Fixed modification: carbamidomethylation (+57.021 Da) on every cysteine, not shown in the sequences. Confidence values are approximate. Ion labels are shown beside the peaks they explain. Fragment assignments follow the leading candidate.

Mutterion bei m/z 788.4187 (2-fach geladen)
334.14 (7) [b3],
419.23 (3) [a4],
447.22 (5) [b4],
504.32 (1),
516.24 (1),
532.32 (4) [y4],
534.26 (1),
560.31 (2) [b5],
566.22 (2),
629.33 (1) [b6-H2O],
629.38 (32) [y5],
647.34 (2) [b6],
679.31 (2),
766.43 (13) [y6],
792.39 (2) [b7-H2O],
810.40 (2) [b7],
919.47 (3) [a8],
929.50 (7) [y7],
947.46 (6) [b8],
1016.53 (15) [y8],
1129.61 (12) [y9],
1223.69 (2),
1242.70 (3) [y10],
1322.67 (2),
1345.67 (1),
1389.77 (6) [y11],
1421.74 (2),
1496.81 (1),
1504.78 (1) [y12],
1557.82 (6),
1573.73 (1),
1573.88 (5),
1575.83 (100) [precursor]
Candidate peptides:
- ADFILSYHPPIFR, almost certain
Molecular formula: C77H110N18O18
Calculated monoisotopic mass: 1574.8245 Da
Precursor mass error: -1.1 ppm
Intensity explained: 89%
Bond coverage: 9 of 12
Precursor neutral mass: 1574.823 Da
Stretches of unproven order: P10-R13

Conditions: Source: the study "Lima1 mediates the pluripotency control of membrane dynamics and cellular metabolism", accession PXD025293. Organism(s): Mus musculus. Conditions of this sample: treatment: proximity-dependent biotinylation of Lima1 interactors; extract: anti-biotin antibody enrichment of biotinylated peptides. The protein sample was treated with trypsin for digestion. Tandem mass spectra were obtained on timsTOF Pro. Note that fragments of known charge are reported as if singly charged.